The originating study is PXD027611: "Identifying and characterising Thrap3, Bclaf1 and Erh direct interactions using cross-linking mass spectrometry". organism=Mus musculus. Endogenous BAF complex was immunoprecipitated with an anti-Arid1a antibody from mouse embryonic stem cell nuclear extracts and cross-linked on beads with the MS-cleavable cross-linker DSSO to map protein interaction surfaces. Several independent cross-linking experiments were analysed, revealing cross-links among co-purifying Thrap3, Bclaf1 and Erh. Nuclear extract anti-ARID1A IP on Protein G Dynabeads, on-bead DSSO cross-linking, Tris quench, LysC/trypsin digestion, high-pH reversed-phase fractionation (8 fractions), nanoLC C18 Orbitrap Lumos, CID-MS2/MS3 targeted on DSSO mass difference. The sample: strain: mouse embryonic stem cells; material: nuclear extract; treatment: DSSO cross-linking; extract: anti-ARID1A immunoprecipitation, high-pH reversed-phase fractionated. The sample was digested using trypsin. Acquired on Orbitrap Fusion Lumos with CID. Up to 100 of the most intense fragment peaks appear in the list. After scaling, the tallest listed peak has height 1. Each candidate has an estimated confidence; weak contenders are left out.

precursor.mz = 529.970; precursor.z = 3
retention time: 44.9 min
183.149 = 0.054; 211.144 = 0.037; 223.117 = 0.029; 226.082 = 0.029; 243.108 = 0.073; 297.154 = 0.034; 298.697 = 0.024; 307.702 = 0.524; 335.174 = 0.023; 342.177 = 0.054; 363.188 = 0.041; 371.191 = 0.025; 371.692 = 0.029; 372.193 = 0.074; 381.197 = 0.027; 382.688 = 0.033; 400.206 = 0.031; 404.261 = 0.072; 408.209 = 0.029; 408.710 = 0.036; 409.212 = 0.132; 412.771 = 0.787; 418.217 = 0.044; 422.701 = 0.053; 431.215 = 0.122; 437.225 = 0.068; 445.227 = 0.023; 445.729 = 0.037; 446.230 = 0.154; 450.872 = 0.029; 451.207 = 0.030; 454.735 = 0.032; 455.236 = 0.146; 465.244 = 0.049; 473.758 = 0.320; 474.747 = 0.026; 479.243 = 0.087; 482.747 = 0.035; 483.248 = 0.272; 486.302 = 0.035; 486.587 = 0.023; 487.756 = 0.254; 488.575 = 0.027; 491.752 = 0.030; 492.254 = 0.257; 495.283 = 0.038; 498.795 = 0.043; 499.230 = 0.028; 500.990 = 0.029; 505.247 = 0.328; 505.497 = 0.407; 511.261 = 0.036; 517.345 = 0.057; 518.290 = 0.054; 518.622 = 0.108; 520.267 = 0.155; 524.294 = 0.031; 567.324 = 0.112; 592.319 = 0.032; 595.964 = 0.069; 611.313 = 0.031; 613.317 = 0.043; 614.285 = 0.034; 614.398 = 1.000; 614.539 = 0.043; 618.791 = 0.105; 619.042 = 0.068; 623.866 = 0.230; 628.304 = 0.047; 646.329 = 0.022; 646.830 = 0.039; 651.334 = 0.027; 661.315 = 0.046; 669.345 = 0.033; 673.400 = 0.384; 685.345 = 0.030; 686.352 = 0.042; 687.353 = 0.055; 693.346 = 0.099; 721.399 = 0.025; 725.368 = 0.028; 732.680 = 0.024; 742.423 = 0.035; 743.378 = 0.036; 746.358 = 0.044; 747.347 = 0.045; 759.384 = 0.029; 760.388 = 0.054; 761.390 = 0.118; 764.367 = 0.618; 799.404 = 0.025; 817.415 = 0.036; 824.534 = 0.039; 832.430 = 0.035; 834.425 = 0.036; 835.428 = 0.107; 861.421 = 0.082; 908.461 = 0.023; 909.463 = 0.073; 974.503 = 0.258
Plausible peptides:
#1 NQVLHGDPLPLTRK - 99%
PTMs: none
Formula: C70H118N22O20
Calculated mass: 1586.8893 Da
Explained intensity: 52%
Bonds covered: 10 of 13
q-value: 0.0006
Source protein: WD repeat and HMG-box DNA-binding protein 1 (Wdhd1, P59328)
Protein's organism: Mus musculus
Neutral mass: 1586.888 Da
Labelled peaks: y3 at 404.261 | y4 at 517.345 | y5 at 614.398 | y5++ at 307.702 | y7 at 824.534 | y7++ at 412.771 | y9++ at 498.795 | y10++ at 567.324 | y11++ at 623.866 | y12++ at 673.400 | b2 at 243.108 | b3 at 342.177 | b5 at 592.319 | b7 at 764.367 | b7++ at 382.688 | b8 at 861.421 | b8++ at 431.215 | b9 at 974.503 | b9++ at 487.756 | b13++ at 721.399 | y5-H2O++ at 298.697 | b2-NH3 at 226.082 | b7-H2O at 746.358 | b7-NH3 at 747.347 | b8-NH3++ at 422.701 | b9-NH3++ at 479.243 | p-NH3+++ at 524.294 | internal PL-CO at 183.149 | internal PL at 211.144